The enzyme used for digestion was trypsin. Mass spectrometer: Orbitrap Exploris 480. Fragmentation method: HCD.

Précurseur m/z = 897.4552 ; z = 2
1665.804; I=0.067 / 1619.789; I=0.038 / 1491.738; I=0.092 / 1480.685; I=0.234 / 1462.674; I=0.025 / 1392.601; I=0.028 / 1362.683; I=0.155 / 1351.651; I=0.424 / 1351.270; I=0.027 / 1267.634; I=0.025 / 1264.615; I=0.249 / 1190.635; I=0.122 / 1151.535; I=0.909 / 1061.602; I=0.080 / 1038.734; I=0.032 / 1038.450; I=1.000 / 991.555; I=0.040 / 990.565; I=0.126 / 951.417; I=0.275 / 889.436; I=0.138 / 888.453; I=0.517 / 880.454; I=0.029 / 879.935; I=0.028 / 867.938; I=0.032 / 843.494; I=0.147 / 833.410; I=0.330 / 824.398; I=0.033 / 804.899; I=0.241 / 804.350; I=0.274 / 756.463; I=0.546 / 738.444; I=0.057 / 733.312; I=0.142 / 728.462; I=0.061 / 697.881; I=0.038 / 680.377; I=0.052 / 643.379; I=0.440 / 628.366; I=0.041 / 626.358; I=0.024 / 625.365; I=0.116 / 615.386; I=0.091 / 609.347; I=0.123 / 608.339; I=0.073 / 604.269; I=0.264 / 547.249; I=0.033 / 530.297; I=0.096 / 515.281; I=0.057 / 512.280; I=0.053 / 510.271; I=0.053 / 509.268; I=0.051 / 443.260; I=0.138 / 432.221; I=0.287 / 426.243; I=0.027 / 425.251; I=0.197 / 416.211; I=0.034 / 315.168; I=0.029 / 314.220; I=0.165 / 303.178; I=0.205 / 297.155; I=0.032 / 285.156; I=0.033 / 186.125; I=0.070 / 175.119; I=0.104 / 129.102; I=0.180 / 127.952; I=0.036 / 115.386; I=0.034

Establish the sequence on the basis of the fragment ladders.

Neutral precursor mass: 1792.896 Da, from m/z 897.4552 at charge 2+.

y series, C-terminal end first, starting from the mass of water plus a proton (19.018):
y1 175.119: +156.101 = R
y2 303.178: +128.059 = Q
y3 432.221: +129.043 = E
y4 547.249: +115.028 = D
y5 604.269: +57.020 = G
y6 733.312: +129.043 = E
y7 804.350: +71.038 = A
y8 951.417: +147.067 = F
y9 1038.450: +87.033 = S
y10 1151.535: +113.085 = L/I
y11 1264.615: +113.080 = L/I
y12 1351.651: +87.036 = S
y13 1480.685: +129.034 = E
y15 1665.804: +185.119 = a gap that fits G + K (order open)
Taking the last y ion from MH+ leaves 128.10 = K

The b ions, taken from the N-terminus, build up from a proton (1.007):
b2 186.125: +185.118 = a gap that fits G + K (order open)
b3 314.220: +128.095 = K
b4 443.260: +129.040 = E
b5 530.297: +87.037 = S
b6 643.379: +113.082 = L/I
b7 756.463: +113.084 = L/I
b8 843.494: +87.031 = S
b9 990.565: +147.071 = F
b10 1061.602: +71.037 = A
b11 1190.635: +129.033 = E
b13 1362.683: +172.048 = a gap that fits D + G (order open)
b14 1491.738: +129.055 = E
b15 1619.789: +128.051 = Q
The gap from the last b ion to the whole peptide (MH+, less water) is 156.10, which corresponds to R

Given the precursor mass, the b ion at 186.125 and the y ion at 1665.804 break bonds that are 57.02 apart: G

KGKESIISFAEGDEQR, calculated mass 1792.896 Da, is the peptide that was matched. The mass differences alone cannot distinguish L from I.

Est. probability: 0.99
Fragment matches: {"y1": 175.119, "b2": 186.125, "GKE-18 internal": 297.155, "y2": 303.178, "b3": 314.220, "GKE internal": 315.168, "b4-18": 425.251, "y3": 432.221, "b4": 443.260, "b5-18": 512.280, "b5": 530.297, "y4": 547.249, "y5": 604.269, "a6": 615.386, "b6-18": 625.365, "b6-17": 626.358, "b6": 643.379, "y6": 733.312, "b7": 756.463, "y7": 804.350, "y14(2+)": 804.899, "y15-18(2+)": 824.398, "y15(2+)": 833.410, "b8": 843.494, "precursor-18(2+)": 888.453, "y8": 951.417, "b9": 990.565, "y9": 1038.450, "b10": 1061.602, "y10": 1151.535, "b11": 1190.635, "y11": 1264.615, "y12": 1351.651, "b13": 1362.683, "y13-18": 1462.674, "y13": 1480.685, "b14": 1491.738, "b15": 1619.789, "y15": 1665.804}